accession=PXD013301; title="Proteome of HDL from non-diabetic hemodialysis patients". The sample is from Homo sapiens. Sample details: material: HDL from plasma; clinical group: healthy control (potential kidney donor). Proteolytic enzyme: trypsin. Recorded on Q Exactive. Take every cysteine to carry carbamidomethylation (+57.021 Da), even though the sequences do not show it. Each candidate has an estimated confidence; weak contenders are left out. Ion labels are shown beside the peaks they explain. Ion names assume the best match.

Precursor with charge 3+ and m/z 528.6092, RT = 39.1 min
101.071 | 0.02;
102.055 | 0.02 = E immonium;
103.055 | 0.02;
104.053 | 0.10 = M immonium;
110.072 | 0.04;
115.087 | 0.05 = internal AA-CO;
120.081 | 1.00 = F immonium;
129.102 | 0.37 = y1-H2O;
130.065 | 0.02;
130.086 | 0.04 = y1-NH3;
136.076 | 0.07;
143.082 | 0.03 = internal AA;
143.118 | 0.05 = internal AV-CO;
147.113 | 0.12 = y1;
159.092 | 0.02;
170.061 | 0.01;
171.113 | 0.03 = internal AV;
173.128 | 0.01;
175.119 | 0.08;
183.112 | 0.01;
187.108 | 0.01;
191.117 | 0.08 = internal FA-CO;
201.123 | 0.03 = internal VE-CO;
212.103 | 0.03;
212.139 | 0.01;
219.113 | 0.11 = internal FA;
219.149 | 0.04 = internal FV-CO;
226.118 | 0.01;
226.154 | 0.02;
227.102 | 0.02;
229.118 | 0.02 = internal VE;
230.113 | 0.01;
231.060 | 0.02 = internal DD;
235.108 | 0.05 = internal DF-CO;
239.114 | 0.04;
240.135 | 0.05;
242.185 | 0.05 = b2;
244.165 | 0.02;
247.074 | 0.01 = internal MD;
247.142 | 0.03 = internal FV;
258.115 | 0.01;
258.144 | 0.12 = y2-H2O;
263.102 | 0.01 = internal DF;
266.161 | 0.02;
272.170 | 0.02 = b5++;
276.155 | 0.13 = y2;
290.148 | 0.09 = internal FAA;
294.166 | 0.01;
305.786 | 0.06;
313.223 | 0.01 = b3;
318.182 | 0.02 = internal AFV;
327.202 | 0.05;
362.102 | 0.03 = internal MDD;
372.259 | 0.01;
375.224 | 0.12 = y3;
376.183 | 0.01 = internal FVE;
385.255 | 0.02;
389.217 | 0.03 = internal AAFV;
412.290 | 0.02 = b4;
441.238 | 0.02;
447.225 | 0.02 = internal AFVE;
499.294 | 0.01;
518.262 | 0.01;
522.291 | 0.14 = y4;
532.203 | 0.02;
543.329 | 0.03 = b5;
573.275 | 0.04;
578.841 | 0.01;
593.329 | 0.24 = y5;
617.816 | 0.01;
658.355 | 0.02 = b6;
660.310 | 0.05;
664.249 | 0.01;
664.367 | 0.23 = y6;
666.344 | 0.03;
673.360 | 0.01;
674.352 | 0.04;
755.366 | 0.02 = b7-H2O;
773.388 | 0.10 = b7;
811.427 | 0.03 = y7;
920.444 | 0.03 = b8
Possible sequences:
1. LKAVMDDFAAFVEK (firm)
Modifications: none
Formula: C73H114N16O21S
Calculated mass: 1582.8065 Da
Intensity explained: 80%
Bond coverage: 12 of 13
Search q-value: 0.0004
Protein: Albumin (ALB, P02768)
Protein positions: 568-581
Specificity: one end was not made by the enzyme
Order not shown by the fragments: L1-K2